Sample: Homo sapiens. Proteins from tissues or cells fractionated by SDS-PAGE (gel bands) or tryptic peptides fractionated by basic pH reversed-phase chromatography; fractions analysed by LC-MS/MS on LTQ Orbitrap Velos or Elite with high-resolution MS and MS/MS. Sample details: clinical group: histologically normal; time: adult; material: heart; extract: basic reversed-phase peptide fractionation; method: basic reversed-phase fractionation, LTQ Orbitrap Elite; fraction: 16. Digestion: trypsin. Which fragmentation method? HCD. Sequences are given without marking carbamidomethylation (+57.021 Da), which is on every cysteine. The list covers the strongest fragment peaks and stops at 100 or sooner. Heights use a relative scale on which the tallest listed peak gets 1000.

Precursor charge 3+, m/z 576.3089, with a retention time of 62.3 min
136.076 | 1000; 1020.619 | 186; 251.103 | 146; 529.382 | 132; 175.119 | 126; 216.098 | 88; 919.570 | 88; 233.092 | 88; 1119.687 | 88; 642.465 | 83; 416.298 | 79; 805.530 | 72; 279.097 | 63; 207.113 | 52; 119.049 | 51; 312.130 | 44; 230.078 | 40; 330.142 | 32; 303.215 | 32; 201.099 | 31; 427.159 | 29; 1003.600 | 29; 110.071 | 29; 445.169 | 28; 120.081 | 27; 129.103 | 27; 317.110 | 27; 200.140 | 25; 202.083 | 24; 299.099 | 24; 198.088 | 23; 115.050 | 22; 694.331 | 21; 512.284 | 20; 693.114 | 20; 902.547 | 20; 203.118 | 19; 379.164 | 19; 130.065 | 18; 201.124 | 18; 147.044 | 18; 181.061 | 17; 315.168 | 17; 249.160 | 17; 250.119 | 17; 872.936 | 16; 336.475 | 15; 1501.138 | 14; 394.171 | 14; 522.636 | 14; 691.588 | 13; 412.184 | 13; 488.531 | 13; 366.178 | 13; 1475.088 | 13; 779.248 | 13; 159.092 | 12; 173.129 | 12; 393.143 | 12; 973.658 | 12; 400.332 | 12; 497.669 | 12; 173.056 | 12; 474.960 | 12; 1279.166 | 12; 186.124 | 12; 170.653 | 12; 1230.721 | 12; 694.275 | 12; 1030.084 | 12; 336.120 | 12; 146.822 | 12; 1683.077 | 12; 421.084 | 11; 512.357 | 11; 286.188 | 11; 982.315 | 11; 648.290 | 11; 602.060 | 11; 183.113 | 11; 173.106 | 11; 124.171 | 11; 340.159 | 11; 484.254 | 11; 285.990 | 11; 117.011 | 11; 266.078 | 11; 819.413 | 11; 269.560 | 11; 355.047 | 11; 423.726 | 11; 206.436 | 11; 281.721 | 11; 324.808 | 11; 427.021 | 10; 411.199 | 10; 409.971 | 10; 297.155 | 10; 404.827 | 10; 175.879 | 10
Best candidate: YDGGSQVTNYILLKR
Reliability: very strong, 99%
Formula: C77H123N21O24; Precursor mass error: -0.1 ppm; Share of listed intensity explained: 69%; Source protein: Titin (TTN, Q8WZ42); Residues: 27523-27537; Precursor neutral mass: 1725.905 Da
Assigned peaks: 115.050 (GG internal); 136.076 (immonium Y); 173.056 (DG internal); 173.129 (VT-28 internal); 175.119 (y1); 183.113 (VT-18 internal); 198.088 (SQ-18 internal); 200.140 (y3-17^2+); 201.124 (VT internal); 202.083 (GGS internal); 216.098 (SQ internal); 230.078 (DGG internal); 251.103 (a2); 279.097 (b2); 286.188 (y2-17); 297.155 (SQV-18 internal); 303.215 (y2); 315.168 (SQV internal); 317.110 (DGGS internal); 330.142 (GGSQ internal); 336.120 (b3); 379.164 (TNY internal); 393.143 (b4); 416.298 (y3); 512.357 (y4-17); 529.382 (y4); 642.465 (y5); 805.530 (y6); 902.547 (y7-17); 919.570 (y7); 1003.600 (y8-17); 1020.619 (y8); 1119.687 (y9); 1230.721 (y10-17)